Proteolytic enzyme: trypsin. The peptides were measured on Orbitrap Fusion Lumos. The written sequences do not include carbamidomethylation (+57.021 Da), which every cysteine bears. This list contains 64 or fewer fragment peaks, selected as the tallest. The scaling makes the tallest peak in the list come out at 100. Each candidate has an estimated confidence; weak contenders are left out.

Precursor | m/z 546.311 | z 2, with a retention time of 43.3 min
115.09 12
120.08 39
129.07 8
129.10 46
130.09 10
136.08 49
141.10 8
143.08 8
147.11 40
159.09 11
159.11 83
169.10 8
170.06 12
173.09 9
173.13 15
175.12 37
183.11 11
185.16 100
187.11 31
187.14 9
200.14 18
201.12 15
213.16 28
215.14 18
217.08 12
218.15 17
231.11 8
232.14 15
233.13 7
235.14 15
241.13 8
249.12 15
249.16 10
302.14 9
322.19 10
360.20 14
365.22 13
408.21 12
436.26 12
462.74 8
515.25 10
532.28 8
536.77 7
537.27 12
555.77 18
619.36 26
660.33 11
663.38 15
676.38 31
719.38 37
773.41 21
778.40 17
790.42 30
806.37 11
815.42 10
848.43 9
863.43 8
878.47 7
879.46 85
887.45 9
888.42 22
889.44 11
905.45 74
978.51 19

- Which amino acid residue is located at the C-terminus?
  Lysine, written K.

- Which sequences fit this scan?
  IVTDNLAFAK (prob. 0.99)

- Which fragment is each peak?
  120.08 Imm-F | 129.10 y1-H2O | 130.09 y1-NH3 | 147.11 y1 | 185.16 a2 | 200.14 y2-H2O | 201.12 y2-NH3 | 213.16 b2 | 218.15 y2 | 365.22 y3 | 436.26 y4 | 663.38 y6 | 778.40 y7 | 879.46 y8 | 978.51 y9

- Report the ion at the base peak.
  It is a2 at m/z 185.16: the first 2 residues (IV), charge 1+, minus CO.

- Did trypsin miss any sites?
  Zero missed sites.

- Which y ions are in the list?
  y1, y2, y3, y4, y6, y7, y8 and y9.

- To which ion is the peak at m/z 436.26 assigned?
  The ion observed at m/z 436.26 is y4. It represents the last 4 residues (AFAK), charge 1+.